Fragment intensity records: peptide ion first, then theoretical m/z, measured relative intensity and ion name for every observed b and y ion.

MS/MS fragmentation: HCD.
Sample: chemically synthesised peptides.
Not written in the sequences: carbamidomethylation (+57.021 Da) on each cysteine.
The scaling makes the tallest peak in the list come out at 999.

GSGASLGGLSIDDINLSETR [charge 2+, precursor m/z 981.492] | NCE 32
145.061	30	b2
175.119	150	y1
202.082	50	b3
273.119	100	b4
276.167	280	y2
360.151	100	b5
405.209	70	y3
473.235	90	b6
492.241	280	y4
530.257	50	b7
587.278	60	b8
605.325	100	y5
700.362	50	b9
719.368	250	y6
745.378	30	y14²⁺
787.394	30	b10
832.452	380	y7
947.479	370	y8
1062.506	559	y9
1175.590	350	y10
1262.622	999	y11
1375.706	210	y12
1432.728	390	y13
1489.749	939	y14
1602.833	160	y15

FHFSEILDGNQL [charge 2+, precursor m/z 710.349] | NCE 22
132.102	50	y1
260.160	190	y2
285.135	80	b2
374.203	40	y3
431.225	110	y4
432.203	60	b3
437.727	30	b7²⁺
495.240	30	b8²⁺
519.235	30	b4
523.751	50	b9²⁺
546.252	210	y5
580.772	200	b10²⁺
644.801	999	b11²⁺
648.278	150	b5
659.336	210	y6
761.362	490	b6
772.420	40	y7
874.446	639	b7
989.473	300	b8
1046.494	170	b9
1160.537	280	b10
1288.596	70	b11

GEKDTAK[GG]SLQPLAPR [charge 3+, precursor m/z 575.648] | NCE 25
187.071	30	b2
272.172	50	y2
277.176	250	y5²⁺
341.206	20	y6²⁺
343.209	40	y3
422.712	40	b7²⁺
430.193	20	b4
456.293	40	y4
466.228	30	b8²⁺
522.770	130	b9²⁺
553.346	999	y5
562.333	20	y9²⁺
586.799	310	b10²⁺
602.278	70	b6
635.325	10	b11²⁺
648.375	10	y11²⁺
681.404	230	y6
691.867	10	b12²⁺
705.889	20	y12²⁺
769.936	30	y13²⁺
794.488	40	y7
844.416	80	b7
881.520	50	y8
931.448	60	b8
1044.532	70	b9
1172.591	80	b10

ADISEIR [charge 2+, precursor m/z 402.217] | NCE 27
175.119	60	y1
187.071	170	b2
288.203	210	y2
300.155	20	b3
309.184	50	y5²⁺
417.246	140	y3
504.278	999	y4
617.362	529	y5
732.389	190	y6

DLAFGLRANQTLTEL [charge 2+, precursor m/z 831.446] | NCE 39
132.102	182	y1
229.118	999	b2
261.145	45	y2
300.155	530	b3
362.192	76	y3
504.245	61	b5
543.788	30	b10²⁺
617.329	30	b6
773.430	136	b7
844.468	91	b8
889.463	15	y8
958.510	136	b9
1045.564	45	y9
1086.569	136	b10
1187.617	136	b11
1215.669	61	y11
1300.701	45	b12
1362.738	30	y12

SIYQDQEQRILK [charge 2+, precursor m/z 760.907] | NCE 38
147.113	256	y1
201.123	558	b2
260.197	186	y2
364.187	93	b3
373.281	46	y3
492.245	23	b4
529.382	139	y4
579.317	23	y9²⁺
657.441	465	y5
660.849	46	y10²⁺
786.483	418	y6
864.373	23	b7
914.542	790	y7
1029.569	999	y8
1148.533	139	b9
1157.627	534	y9
1261.617	46	b10
1320.691	581	y10